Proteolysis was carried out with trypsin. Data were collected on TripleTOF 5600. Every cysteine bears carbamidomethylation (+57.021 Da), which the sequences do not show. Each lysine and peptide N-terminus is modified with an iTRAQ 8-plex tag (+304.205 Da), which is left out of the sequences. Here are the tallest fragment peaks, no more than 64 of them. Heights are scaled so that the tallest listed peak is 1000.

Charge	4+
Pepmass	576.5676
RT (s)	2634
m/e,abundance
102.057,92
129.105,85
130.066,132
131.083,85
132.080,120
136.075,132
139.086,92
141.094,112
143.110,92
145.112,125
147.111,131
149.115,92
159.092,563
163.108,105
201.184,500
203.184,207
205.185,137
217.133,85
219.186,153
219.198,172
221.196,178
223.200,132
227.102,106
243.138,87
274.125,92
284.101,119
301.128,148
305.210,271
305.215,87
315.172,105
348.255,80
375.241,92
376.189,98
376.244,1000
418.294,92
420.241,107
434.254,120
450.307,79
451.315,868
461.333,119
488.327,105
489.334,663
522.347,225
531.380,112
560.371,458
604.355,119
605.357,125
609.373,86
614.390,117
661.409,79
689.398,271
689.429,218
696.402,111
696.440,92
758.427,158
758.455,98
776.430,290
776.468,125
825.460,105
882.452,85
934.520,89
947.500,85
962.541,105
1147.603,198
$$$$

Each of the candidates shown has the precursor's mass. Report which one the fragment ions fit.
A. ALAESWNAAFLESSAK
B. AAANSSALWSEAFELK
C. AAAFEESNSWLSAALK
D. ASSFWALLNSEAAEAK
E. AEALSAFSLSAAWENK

Candidate A.

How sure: high
Matched peaks:
159.092	W immonium
301.128	int(WN)
305.210	intact tag
348.255	a1+
376.244	b1+
451.315	y1+
461.333	a2+
489.334	b2+
522.347	y2+
560.371	b3+
758.427	b5-H2O+
825.460	y5+
962.541	b6+
1147.603	b8+